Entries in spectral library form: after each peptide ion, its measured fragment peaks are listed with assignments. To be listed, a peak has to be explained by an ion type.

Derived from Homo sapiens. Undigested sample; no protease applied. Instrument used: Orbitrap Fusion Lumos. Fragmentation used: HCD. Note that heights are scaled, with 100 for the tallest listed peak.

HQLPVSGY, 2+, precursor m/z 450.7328
110.071 24 Imm-H
136.076 63 Imm-Y
145.061 13 internal-SG
169.133 6 internal-PV-CO
182.081 100 y1
197.129 6 internal-PV
239.103 49 y2
248.114 6 b2-H2O
249.098 6 b2-NH3
266.125 56 b2
326.135 15 y3
361.198 41 b3-H2O
379.209 90 b3
476.257 8 b4
547.335 10 a5
575.329 19 b5
644.353 9 b6-H2O
662.362 8 b6
691.388 7 a7
701.370 5 b7-H2O
719.385 15 b7
Probability: 99%

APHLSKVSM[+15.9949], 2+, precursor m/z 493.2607
110.071 20 Imm-H
141.102 10 a2
166.053 12 y1
169.097 7 b2
189.087 5 y2-CH4SO
207.124 2 internal-PH-CO
216.134 3 internal-SK
223.155 8 internal-HL-CO
235.119 8 internal-PH
251.150 15 internal-HL
253.085 15 y2
288.145 6 b3-H2O
306.156 11 b3
315.203 3 internal-SKV
329.218 3 internal-LSK
352.153 2 y3
377.216 21 y7-CH4SO 2+
400.210 9 y7-H2O 2+
409.215 100 y7 2+
419.240 3 b4
425.745 5 y8-CH4SO 2+
428.285 5 internal-LSKV
457.742 33 y8 2+
461.258 6 prec-CH4SO 2+
466.277 3 internal-HLSK
480.249 4 y4
484.257 9 prec-H2O 2+
503.283 3 y5-CH4SO
567.281 28 y5
634.369 2 b6
662.351 2 y6-H2O
680.365 29 y6
715.425 3 b7-H2O
733.435 3 b7
799.408 2 y7-H2O
817.425 23 y7
820.465 3 b8
Probability: 99%